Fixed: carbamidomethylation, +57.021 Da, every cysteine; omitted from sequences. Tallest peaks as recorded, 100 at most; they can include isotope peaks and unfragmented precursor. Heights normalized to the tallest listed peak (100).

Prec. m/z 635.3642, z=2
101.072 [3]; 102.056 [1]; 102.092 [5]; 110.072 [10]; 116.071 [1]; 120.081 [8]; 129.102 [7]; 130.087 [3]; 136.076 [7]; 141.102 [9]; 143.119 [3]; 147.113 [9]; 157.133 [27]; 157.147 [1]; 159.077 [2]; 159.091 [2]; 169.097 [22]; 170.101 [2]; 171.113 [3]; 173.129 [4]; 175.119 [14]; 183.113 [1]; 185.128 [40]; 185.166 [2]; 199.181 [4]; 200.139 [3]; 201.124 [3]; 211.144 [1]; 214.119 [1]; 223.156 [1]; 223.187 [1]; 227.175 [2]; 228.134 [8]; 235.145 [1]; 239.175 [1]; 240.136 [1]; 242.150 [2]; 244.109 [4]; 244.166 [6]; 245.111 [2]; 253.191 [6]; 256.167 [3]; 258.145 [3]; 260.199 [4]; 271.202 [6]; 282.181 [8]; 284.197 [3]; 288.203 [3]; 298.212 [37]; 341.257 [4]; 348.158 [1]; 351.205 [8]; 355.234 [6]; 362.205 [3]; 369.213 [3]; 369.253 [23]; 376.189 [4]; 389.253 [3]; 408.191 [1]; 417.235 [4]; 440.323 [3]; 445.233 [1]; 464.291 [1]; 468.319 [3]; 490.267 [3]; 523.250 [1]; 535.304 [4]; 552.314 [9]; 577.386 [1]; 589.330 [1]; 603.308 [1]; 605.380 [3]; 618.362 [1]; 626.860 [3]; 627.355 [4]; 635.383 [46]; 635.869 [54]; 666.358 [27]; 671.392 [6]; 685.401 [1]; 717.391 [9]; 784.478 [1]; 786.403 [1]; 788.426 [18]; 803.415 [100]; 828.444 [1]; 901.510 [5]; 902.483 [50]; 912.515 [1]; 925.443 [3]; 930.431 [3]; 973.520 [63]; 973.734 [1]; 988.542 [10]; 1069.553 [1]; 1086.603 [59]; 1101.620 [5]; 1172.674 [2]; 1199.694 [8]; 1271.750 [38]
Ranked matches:
  PALSIAGAVQSQK	99%
Mods: none; Elemental formula: C55H96N16O18; Calculated mass: 1268.7089 Da; Precursor mass error: +3.9 ppm; Matched intensity: 15%; Bonds covered: 9 of 12; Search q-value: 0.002; Neutral mass: 1268.714 Da; Specificity: one end was not made by the enzyme; Stretches of unproven order: P1-A2, G7-A8, S11-Q12
Labelled peaks: 101.07 is immonium Q | 129.10 is y1-H2O | 130.09 is y1-NH3 | 141.10 is a2 | 147.11 is y1 | 169.10 is b2 | 170.10 is b2 isotope | 258.15 is y2-NH3 | 282.18 is b3 | 351.21 is b4-H2O | 362.21 is y3 | 369.21 is b4 | 464.29 is b5-H2O | 490.27 is y4 | 589.33 is y5 | 717.39 is y7 | 788.43 is y8 | 901.51 is y9 | 988.54 is y10 | 1101.62 is y11

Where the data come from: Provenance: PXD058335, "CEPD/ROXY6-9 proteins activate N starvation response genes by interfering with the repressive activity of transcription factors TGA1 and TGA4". The sample is from Arabidopsis thaliana. Recorded for this sample: strain: Col-0; material: root; treatment: biotin 150 µM, 1 h; extract: streptavidin pull-down of biotinylated proteins. Peptides were produced with trypsin as the protease. Data acquired on Q Exactive HF. Where isotope peaks gave a fragment's charge, it was converted to its singly charged m/z.